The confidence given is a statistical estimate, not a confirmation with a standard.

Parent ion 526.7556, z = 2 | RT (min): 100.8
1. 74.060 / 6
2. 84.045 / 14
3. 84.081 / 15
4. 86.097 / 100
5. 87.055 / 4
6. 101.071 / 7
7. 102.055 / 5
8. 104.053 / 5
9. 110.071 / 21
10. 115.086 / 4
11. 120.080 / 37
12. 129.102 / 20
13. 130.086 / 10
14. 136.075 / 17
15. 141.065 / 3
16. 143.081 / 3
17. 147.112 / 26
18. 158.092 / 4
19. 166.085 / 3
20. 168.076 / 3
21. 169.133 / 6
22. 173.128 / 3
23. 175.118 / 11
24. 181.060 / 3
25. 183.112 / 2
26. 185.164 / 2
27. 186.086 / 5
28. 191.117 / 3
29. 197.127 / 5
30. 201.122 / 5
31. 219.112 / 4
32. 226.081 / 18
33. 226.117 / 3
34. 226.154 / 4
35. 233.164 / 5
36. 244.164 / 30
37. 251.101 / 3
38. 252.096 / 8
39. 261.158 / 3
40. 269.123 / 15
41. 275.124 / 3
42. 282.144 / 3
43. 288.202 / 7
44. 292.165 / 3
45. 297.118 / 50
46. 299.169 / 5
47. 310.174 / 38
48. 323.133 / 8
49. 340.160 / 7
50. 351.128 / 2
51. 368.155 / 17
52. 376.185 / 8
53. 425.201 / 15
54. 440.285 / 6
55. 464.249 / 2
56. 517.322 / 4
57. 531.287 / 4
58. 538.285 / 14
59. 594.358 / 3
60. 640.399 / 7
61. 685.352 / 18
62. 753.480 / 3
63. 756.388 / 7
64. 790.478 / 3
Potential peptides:
#1 (pyro)-QNAAFLDYK - high, 99%
Modifications: cyclisation to pyroglutamate on the N-terminus
Mass error: -0.8 ppm
Measured neutral mass: 1051.497 Da
Ion assignments:
1. 74.060 / 6 [unassigned]
2. 84.045 / 14 [a1]
3. 84.081 / 15 [K-NH3 immonium]
4. 86.097 / 100 [L/I immonium]
5. 87.055 / 4 [N immonium]
6. 101.071 / 7 [Q immonium]
7. 102.055 / 5 [unassigned]
8. 104.053 / 5 [unassigned]
9. 110.071 / 21 [unassigned]
10. 115.086 / 4 [internal AA-CO]
11. 120.080 / 37 [F immonium]
12. 129.102 / 20 [y1-H2O]
13. 130.086 / 10 [y1-NH3]
14. 136.075 / 17 [Y immonium]
15. 141.065 / 3 [unassigned]
16. 143.081 / 3 [internal AA]
17. 147.112 / 26 [y1]
18. 158.092 / 4 [unassigned]
19. 166.085 / 3 [unassigned]
20. 168.076 / 3 [unassigned]
21. 169.133 / 6 [unassigned]
22. 173.128 / 3 [unassigned]
23. 175.118 / 11 [unassigned]
24. 181.060 / 3 [unassigned]
25. 183.112 / 2 [unassigned]
26. 185.164 / 2 [unassigned]
27. 186.086 / 5 [unassigned]
28. 191.117 / 3 [internal AF-CO]
29. 197.127 / 5 [unassigned]
30. 201.122 / 5 [unassigned]
31. 219.112 / 4 [internal AF]
32. 226.081 / 18 [b2]
33. 226.117 / 3 [unassigned]
34. 226.154 / 4 [unassigned]
35. 233.164 / 5 [internal FL-CO]
36. 244.164 / 30 [unassigned]
37. 251.101 / 3 [unassigned]
38. 252.096 / 8 [unassigned]
39. 261.158 / 3 [internal FL]
40. 269.123 / 15 [a3]
41. 275.124 / 3 [unassigned]
42. 282.144 / 3 [unassigned]
43. 288.202 / 7 [unassigned]
44. 292.165 / 3 [y2-H2O]
45. 297.118 / 50 [b3]
46. 299.169 / 5 [unassigned]
47. 310.174 / 38 [y2]
48. 323.133 / 8 [unassigned]
49. 340.160 / 7 [a4]
50. 351.128 / 2 [b4-NH3]
51. 368.155 / 17 [b4]
52. 376.185 / 8 [internal FLD]
53. 425.201 / 15 [y3]
54. 440.285 / 6 [unassigned]
55. 464.249 / 2 [unassigned]
56. 517.322 / 4 [unassigned]
57. 531.287 / 4 [unassigned]
58. 538.285 / 14 [y4]
59. 594.358 / 3 [unassigned]
60. 640.399 / 7 [unassigned]
61. 685.352 / 18 [y5]
62. 753.480 / 3 [unassigned]
63. 756.388 / 7 [y6]
64. 790.478 / 3 [unassigned]
Apparently also in the isolation window: QGLLSLPVPK/2 at m/z 526.33, with b2 186.086, y2 244.164, b3 299.169, y4 440.285, y6 640.399, y7 753.480

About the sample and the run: Sample species: Sparus aurata. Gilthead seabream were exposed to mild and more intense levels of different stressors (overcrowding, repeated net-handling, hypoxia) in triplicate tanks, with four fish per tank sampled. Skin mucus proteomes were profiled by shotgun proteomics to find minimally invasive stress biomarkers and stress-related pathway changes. Conditions of this sample: material: skin mucus; treatment: hypoxia. Digestion of the proteins employed trypsin. Run on Q Exactive.